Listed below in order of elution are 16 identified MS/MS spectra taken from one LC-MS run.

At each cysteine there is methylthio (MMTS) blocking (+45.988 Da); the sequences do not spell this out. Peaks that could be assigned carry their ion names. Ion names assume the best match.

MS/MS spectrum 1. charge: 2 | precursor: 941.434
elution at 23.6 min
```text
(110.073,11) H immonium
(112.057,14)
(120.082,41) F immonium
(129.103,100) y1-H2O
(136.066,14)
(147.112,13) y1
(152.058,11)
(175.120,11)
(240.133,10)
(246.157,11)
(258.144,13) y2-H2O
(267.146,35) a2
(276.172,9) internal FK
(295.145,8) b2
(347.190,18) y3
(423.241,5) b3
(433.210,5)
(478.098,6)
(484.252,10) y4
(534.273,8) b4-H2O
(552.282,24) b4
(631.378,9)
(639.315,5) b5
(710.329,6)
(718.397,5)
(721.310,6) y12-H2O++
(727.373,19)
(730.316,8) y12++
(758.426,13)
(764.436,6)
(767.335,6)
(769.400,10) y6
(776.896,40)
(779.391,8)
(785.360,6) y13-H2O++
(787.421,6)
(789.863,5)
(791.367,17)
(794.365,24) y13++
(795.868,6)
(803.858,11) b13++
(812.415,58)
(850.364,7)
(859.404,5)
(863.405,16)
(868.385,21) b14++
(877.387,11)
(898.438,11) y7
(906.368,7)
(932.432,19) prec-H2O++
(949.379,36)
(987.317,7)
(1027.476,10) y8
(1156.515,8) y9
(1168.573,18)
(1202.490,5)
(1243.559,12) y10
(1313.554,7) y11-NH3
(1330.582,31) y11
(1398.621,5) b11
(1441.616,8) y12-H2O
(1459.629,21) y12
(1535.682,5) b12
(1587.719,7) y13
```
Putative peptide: FFKESSEEEREHAEK (prob. 99%)
Mods: none

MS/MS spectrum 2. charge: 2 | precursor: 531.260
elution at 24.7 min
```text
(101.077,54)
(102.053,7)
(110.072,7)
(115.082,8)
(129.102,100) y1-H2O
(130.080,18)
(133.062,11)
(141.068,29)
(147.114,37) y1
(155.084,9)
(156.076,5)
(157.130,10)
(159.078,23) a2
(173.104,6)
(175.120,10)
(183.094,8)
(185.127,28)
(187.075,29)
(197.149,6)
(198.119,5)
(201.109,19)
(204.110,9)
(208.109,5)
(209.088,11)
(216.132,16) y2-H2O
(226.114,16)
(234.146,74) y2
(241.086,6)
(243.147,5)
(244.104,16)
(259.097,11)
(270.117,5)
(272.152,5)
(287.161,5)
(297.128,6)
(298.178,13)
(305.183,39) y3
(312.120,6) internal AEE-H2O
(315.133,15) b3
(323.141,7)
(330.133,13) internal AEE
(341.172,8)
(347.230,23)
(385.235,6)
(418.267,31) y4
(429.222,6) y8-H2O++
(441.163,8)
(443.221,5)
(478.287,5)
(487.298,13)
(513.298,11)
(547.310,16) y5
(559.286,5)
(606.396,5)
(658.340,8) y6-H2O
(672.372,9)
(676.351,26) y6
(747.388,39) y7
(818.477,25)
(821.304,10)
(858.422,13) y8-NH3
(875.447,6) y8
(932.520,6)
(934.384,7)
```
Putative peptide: ADQAEEIASK (prob. 99%)
Mods: none

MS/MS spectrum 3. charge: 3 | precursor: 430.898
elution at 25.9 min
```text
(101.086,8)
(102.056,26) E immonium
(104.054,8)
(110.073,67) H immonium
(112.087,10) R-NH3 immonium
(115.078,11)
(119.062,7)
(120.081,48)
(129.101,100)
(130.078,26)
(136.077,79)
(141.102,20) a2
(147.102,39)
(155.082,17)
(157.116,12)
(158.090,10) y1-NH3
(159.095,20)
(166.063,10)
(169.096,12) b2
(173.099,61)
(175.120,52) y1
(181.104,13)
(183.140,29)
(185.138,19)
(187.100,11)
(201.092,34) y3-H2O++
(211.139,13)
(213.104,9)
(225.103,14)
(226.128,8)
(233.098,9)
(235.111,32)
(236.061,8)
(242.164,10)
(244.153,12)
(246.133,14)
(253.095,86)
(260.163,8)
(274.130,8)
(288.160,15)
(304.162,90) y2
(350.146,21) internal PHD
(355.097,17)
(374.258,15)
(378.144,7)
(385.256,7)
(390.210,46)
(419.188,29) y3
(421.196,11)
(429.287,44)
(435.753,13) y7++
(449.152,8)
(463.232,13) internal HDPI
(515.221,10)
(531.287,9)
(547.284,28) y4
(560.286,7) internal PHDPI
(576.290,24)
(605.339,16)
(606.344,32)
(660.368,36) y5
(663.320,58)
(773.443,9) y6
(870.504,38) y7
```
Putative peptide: APHDPILKDER (prob. 99%)
Mods: none

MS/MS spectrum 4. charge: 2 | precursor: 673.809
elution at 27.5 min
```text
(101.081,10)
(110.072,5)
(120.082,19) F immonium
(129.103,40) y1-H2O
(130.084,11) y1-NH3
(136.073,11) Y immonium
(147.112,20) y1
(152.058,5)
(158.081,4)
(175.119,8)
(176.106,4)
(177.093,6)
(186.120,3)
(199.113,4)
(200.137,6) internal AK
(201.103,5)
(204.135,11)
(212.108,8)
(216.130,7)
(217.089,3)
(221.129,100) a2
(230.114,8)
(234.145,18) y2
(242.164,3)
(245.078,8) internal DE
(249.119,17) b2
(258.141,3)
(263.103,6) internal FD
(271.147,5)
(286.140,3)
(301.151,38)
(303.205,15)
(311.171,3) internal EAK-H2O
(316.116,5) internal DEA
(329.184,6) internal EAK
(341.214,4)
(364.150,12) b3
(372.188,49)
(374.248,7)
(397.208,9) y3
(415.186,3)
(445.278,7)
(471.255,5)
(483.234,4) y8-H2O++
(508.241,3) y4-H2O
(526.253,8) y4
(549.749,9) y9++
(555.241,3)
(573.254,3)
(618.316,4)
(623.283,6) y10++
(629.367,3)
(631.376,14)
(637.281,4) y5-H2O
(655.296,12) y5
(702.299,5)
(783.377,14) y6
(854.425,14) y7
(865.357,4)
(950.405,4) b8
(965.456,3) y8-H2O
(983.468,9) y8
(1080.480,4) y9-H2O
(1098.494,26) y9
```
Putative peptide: TFDEAKEEYSK (prob. 99%)
Mods: none

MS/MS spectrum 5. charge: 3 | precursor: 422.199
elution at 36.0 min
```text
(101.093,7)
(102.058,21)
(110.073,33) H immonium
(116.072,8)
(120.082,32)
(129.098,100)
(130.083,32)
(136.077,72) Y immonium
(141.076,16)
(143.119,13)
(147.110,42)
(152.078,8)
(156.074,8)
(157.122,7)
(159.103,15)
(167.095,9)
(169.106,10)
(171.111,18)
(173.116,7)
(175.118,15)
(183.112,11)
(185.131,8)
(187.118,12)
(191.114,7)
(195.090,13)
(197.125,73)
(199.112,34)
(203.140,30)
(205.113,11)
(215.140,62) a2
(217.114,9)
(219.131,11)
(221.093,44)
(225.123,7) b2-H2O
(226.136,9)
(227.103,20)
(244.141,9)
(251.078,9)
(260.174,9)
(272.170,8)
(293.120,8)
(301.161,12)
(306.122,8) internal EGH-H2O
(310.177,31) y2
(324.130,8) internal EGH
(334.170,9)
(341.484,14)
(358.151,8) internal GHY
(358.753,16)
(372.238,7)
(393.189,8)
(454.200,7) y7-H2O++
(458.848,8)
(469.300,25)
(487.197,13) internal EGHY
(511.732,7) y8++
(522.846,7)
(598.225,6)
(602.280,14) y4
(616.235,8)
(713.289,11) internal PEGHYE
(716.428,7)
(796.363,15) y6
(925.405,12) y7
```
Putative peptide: ELPEGHYEYK (prob. 99%)
Mods: none

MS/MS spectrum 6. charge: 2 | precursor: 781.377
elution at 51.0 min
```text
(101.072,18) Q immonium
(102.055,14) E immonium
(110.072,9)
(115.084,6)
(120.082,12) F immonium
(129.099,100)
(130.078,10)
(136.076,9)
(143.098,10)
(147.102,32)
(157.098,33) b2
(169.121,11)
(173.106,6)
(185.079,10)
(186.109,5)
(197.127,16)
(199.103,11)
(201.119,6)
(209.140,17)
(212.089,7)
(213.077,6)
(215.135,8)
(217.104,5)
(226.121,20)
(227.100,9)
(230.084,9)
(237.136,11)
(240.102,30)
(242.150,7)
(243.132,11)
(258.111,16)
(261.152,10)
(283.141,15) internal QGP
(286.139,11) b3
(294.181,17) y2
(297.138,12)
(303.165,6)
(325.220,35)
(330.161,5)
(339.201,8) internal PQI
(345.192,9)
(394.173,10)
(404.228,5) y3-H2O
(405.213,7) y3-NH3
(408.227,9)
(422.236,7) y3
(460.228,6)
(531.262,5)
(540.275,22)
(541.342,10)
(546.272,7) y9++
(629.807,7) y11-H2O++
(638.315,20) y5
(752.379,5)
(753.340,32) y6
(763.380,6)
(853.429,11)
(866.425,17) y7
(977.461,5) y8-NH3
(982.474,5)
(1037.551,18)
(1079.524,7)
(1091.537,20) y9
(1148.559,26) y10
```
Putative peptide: GVEQGPQIDSEQFK (prob. 99%)
Mods: none

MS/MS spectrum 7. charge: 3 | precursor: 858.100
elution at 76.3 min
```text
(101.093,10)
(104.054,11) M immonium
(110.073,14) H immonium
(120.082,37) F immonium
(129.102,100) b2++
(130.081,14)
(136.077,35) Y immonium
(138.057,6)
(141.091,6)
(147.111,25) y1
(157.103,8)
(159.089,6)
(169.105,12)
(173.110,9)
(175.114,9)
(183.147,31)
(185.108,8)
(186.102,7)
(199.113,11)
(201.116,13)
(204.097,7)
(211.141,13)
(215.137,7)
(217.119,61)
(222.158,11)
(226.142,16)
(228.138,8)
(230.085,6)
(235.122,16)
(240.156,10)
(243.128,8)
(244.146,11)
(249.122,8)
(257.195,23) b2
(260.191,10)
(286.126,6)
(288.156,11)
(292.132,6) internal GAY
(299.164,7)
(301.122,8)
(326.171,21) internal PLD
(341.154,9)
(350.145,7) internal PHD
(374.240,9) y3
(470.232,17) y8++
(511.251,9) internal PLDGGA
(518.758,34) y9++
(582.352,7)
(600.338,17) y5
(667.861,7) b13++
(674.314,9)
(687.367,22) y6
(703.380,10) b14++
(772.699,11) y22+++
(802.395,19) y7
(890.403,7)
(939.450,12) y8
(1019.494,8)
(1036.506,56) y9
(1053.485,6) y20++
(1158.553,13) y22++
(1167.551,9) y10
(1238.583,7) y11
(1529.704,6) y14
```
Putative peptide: KKPLDGGAYLSGFAMPHDSPENLK (prob. 99%)
Mods: none

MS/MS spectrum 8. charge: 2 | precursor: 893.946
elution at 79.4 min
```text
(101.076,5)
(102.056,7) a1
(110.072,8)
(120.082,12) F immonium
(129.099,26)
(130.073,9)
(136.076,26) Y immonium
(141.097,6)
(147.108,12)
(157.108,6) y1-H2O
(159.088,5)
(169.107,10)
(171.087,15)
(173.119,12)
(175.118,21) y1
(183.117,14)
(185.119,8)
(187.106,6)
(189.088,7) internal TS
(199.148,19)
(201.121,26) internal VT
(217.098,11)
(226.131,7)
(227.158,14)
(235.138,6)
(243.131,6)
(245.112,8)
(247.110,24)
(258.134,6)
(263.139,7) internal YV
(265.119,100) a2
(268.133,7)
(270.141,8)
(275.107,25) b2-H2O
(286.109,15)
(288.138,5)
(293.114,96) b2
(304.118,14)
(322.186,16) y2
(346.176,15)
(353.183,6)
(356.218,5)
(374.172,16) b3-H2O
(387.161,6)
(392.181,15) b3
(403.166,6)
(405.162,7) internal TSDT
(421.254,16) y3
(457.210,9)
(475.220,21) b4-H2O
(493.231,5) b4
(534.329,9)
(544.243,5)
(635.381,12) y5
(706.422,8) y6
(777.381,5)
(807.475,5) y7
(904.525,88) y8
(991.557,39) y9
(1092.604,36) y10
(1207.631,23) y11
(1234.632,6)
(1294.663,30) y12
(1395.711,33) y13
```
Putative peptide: EYVTSDTSPTATIVFR (prob. 99%)
Mods: none

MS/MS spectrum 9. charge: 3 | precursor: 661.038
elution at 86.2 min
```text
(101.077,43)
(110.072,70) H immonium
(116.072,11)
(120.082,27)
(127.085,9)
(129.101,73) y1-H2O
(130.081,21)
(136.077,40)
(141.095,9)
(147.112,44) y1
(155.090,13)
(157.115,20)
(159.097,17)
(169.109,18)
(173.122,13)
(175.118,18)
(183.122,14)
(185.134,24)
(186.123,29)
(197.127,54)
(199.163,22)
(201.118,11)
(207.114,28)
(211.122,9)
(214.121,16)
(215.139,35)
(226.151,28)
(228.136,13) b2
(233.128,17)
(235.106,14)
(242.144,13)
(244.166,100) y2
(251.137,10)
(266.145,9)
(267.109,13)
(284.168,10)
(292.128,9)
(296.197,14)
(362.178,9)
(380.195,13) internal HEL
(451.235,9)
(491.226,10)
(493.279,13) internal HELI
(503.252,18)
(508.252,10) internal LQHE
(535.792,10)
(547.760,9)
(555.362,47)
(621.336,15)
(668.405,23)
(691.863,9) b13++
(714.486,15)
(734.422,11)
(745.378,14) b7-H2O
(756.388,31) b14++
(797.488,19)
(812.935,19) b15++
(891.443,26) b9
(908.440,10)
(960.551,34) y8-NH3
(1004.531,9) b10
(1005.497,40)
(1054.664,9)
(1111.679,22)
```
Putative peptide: LNNHGNLGALLQHELIPK (prob. 90%)
Mods: none

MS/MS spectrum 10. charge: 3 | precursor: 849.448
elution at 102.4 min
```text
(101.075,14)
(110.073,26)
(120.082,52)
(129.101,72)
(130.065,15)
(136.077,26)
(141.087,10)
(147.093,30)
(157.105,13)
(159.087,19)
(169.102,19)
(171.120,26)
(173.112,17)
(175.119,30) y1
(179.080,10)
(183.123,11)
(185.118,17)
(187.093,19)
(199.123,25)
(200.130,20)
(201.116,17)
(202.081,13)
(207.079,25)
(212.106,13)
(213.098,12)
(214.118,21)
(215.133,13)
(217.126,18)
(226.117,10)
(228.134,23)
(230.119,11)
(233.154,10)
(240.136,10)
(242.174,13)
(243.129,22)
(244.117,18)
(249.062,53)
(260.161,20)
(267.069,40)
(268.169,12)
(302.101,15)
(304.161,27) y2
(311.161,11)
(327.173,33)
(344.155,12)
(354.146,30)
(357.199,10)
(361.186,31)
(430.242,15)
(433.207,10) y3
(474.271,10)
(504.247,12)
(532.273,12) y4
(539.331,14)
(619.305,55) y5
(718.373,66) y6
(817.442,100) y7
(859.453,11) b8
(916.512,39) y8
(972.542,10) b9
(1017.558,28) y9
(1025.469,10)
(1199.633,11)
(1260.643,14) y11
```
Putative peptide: LKDSLSTNISNIDQTVVVSVEER (prob. 99%)
Mods: none

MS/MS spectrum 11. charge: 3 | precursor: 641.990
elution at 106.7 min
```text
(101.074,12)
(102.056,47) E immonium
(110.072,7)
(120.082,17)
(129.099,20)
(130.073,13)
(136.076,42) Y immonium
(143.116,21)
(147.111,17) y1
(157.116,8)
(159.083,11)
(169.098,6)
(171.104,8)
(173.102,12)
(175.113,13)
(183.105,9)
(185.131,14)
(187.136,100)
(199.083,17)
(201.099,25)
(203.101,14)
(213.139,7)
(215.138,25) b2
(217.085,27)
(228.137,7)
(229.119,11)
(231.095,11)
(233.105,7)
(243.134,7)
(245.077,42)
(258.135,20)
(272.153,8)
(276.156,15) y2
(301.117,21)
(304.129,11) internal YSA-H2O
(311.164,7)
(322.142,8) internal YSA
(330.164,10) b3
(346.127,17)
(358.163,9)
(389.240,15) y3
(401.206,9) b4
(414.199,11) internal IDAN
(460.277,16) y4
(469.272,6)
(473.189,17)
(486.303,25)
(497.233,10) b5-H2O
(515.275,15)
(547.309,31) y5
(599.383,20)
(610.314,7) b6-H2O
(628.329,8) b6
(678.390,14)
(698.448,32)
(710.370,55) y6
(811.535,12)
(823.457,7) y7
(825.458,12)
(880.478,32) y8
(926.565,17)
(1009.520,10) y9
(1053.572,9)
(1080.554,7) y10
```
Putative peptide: TIDANLSEAEGIYSALEK (prob. 99%)
Mods: none

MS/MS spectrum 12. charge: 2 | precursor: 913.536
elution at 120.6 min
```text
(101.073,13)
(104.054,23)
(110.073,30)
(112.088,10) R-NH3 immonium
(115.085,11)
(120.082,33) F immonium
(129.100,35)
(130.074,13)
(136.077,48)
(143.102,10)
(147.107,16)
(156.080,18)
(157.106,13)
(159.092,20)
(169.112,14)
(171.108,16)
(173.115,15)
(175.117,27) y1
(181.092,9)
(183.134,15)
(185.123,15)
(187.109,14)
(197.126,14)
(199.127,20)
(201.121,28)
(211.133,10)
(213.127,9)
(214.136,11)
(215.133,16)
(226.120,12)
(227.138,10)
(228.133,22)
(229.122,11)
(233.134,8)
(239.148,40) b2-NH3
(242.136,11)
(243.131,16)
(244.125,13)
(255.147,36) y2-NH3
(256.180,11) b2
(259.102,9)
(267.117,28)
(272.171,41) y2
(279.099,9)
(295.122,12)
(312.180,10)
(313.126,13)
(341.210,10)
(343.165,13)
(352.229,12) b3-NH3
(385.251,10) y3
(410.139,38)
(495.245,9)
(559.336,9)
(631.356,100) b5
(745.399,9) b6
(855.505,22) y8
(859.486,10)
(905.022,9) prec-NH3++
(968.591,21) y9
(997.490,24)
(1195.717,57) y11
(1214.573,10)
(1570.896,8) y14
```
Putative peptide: VRLFDNILGSVVQIPR (prob. 99%)
Mods: none

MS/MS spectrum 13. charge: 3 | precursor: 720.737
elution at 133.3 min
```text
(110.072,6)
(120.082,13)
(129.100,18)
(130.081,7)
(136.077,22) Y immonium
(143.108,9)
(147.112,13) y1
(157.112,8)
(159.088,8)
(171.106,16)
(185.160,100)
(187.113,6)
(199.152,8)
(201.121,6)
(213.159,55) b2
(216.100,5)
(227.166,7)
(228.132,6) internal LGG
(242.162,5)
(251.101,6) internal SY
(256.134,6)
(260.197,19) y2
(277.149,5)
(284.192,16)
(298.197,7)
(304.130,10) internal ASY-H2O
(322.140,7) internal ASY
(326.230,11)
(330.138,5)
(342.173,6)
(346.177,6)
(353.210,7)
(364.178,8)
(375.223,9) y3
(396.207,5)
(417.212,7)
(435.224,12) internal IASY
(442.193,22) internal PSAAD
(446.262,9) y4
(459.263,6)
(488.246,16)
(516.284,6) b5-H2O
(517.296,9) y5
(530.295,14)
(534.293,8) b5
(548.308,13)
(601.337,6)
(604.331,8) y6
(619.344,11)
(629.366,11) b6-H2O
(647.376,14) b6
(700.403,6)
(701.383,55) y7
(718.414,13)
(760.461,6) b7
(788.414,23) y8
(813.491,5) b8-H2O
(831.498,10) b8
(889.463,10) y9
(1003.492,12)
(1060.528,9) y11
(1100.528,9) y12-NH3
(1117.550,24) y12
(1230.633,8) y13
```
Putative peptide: VIASYLLAVLGGNTSPSAADLK (prob. 99%)
Mods: none

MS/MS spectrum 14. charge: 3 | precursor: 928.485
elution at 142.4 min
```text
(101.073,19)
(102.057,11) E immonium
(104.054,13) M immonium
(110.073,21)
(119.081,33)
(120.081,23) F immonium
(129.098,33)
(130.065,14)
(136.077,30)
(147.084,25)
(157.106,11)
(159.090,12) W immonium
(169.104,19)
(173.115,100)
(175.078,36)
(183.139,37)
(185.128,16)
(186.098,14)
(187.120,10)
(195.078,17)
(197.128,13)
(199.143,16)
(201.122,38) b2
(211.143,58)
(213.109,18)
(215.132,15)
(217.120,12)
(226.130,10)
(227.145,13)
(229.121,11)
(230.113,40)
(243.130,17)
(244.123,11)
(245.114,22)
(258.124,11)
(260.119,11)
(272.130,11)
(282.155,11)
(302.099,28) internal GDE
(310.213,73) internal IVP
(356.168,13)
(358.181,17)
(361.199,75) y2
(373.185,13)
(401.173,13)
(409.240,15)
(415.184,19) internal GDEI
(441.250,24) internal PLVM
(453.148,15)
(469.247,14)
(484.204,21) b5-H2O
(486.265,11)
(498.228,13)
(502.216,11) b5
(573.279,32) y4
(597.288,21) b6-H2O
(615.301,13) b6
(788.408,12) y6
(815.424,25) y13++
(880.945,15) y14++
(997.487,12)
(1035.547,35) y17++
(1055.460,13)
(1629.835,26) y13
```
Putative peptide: TVGDEIVPLVMPFIQENISKPDWR (prob. 90%)
Mods: none

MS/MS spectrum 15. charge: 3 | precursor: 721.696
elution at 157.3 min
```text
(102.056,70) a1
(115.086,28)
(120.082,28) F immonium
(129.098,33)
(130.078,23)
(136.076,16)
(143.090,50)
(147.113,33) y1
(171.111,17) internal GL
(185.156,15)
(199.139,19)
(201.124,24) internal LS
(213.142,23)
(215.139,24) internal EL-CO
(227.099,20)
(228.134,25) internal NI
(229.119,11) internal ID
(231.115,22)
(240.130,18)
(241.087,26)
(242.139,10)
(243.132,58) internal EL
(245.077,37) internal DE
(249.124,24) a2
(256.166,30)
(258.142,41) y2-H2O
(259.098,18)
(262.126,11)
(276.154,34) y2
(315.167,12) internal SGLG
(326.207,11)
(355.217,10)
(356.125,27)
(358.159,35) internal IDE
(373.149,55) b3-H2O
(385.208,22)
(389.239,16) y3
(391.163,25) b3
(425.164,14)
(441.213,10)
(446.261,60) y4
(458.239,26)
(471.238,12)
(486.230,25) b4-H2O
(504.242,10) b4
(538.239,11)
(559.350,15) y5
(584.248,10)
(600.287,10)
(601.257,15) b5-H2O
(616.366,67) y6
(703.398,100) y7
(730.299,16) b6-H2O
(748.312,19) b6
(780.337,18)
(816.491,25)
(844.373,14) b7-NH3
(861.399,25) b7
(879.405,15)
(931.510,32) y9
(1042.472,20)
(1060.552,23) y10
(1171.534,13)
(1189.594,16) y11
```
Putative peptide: EFNIDELLEEDLSGLGLEK (prob. 99%)
Mods: none

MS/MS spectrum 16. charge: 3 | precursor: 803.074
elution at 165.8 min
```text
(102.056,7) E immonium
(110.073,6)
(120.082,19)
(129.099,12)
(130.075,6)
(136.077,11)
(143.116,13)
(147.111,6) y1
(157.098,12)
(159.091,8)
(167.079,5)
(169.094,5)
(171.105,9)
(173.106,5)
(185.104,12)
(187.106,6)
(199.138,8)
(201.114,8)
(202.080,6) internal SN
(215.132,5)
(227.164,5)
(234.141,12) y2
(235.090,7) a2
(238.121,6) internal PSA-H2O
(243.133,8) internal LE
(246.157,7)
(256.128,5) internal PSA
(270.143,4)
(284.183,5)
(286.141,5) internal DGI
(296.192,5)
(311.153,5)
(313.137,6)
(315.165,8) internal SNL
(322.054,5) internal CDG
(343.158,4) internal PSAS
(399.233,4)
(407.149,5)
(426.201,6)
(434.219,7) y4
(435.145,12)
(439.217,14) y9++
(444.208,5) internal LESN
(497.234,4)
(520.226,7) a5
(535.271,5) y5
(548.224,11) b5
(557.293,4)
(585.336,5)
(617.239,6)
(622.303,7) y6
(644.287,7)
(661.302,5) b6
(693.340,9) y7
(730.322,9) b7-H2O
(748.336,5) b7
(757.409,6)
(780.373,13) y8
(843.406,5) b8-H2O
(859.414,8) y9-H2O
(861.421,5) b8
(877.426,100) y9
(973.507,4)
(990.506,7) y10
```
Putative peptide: ICDGILSLLESNLIPSASTAESK (prob. 99%)
Mods: only the fixed ones

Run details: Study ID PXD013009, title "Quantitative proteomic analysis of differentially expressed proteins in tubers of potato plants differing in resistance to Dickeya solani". Taxonomy: Solanum tuberosum. Experimental condition: material: tuber tissue. The protein sample was treated with trypsin for digestion. Run on Q Exactive.